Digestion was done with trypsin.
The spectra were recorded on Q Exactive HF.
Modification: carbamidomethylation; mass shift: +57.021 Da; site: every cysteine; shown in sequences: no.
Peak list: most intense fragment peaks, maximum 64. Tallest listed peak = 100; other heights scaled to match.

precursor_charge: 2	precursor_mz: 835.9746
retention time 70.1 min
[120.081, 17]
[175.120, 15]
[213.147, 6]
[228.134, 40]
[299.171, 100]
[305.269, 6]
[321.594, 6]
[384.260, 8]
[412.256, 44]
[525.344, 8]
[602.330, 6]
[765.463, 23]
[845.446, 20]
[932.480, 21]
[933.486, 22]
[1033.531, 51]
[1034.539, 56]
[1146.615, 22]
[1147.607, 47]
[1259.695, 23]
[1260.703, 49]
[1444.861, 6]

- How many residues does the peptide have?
  Length: 16 residues.

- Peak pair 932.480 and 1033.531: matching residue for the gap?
  The spacing of 101.051 matches threonine (T), whose residue mass is 101.048.

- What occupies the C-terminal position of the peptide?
  Arginine, symbol R.

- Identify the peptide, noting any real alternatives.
  - INAILITSGSVAEQVR 0.99

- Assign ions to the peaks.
  y1 at 175.120 | b2 at 228.134 | b3 at 299.171 | a4 at 384.260 | b4 at 412.256 | b5 at 525.344 | y5 at 602.330 | y8 at 845.446 | y9 at 932.480 | y9 iso1 at 933.486 | y10 at 1033.531 | y10 iso1 at 1034.539 | y11 at 1146.615 | y12 at 1259.695

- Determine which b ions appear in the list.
  b2, b3, b4 and b5.